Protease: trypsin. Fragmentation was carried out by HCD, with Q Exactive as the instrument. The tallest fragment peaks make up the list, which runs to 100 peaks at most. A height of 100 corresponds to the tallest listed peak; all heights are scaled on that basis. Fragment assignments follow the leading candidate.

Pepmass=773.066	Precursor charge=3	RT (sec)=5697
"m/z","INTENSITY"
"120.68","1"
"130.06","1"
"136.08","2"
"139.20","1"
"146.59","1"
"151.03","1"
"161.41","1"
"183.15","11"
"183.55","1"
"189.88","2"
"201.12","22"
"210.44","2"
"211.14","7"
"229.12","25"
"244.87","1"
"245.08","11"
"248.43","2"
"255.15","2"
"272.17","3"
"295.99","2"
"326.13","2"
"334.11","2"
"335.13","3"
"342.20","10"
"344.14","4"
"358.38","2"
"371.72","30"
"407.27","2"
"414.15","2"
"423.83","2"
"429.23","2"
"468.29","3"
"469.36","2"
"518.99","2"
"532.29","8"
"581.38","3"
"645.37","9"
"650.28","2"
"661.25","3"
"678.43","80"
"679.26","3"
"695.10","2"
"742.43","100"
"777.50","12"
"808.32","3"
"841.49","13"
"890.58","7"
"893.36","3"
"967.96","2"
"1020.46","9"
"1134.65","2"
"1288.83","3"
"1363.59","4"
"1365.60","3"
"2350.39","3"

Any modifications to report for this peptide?
The answer is yes: oxidation on M18.

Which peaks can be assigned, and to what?
y2 = 272.17, y4 = 532.29, y5 = 645.37, y6 = 742.43, y6++ = 371.72, y7 = 841.49, b2 = 229.12, b3 = 342.20, b4 = 429.23, b9 = 1020.46, b12 = 1363.59, y2-NH3 = 255.15, y4-CH4SO = 468.29, y5-CH4SO = 581.38, y6-CH4SO = 678.43, y7-CH4SO = 777.50, y8-CH4SO = 890.58, y10-CH4SO = 1134.65, a2 = 201.12, internal PL-CO = 183.15, internal PL = 211.14, internal DE = 245.08, internal EVD-H2O = 326.13, internal NGY = 335.13, internal EVD = 344.14, immonium Y = 136.08

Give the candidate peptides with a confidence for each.
DLISQNGYEVDEIVPLIM[Oxidation]PR
Confidence: high

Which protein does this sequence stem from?
H-NS histone family protein (THSYN_07595, A0A2K8U5J4), residues 46 to 65.